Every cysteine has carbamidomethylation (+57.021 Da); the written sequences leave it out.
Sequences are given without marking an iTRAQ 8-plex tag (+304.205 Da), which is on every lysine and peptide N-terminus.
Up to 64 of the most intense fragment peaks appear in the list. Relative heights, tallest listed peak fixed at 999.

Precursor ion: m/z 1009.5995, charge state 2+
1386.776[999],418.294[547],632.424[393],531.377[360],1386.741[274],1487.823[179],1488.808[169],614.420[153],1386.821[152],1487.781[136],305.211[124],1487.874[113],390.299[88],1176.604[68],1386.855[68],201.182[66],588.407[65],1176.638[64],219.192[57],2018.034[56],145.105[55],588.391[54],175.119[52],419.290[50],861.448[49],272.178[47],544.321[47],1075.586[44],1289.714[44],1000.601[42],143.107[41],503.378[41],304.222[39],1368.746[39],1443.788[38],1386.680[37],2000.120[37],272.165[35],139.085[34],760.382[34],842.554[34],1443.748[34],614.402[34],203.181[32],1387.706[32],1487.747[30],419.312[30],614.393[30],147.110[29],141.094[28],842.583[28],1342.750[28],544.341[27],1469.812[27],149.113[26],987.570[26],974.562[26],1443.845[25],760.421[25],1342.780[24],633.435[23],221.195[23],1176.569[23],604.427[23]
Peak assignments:
mz,ion
175.119,y1
305.211,tag ion
390.299,a1
418.294,b1
503.378,a2
531.377,b2
544.321,y4
604.427,a3
614.420,b3-H2O
632.424,b3
760.382,y6
842.554,b5
861.448,y7
1000.601,precursor-H2O²⁺
1075.586,y9
1176.638,y10
1289.714,y11
1368.746,y12-H2O
1386.776,y12
1469.812,y13-H2O
1487.823,y13
Hits:
* LLTPITTLTSEQIQR, 99%
Chemical formula: C82[13C]7H156N23[15N]O28
Error: +5.9 ppm
Intensity explained: 60%
Bonds covered: 10 of 14
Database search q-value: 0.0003
Protein: Collagen type VI alpha 3 chain (COL6A3, A0ABI7X184)
Residues: 1198-1212
Neutral mass: 2017.184 Da

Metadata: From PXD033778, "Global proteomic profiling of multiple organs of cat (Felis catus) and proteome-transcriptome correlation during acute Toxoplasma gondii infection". The sample was prepared from Felis catus. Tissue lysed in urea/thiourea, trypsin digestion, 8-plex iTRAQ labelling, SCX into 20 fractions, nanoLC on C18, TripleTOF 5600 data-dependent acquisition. Protease used: trypsin. Mass spectrometer used: TripleTOF 5600.